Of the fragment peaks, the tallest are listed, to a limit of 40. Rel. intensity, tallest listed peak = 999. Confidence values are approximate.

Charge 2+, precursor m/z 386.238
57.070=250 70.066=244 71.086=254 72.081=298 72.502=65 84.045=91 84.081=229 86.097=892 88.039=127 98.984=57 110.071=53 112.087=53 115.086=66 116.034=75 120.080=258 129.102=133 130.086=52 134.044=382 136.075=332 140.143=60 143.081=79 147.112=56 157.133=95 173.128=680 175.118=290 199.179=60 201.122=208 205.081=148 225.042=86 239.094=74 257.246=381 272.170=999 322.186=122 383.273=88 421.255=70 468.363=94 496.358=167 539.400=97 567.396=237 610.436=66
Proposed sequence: RILIAAD
Match confidence: 95%
Modified residues: none
Formula: C34H62N10O10
Cleavages seen: 4 of 6
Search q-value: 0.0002
Residues whose order the peaks leave open: R1-L3
Fragment annotation: imm L/I (86.097), y1 (134.044), b5 (567.396), b4 (496.358), y2 (205.081), imm D (88.039), a5 (539.400), a4 (468.363), b3 (383.273), y1-H2O (116.034), imm R-NH3 (112.087)

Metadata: Species: Nitrospira moscoviensis. Conditions of this sample: run type: fraction series; strain: M-1; genome: NZ_CP011801.1; material: cells; medium: NOB mineral salts medium with nitrite; setting: membrane bioreactor, steady state; extract: soluble protein fraction, high pH reversed-phase fractionated; fraction: high pH fraction 3. Cleaved with trypsin. Source instrument: Q Exactive.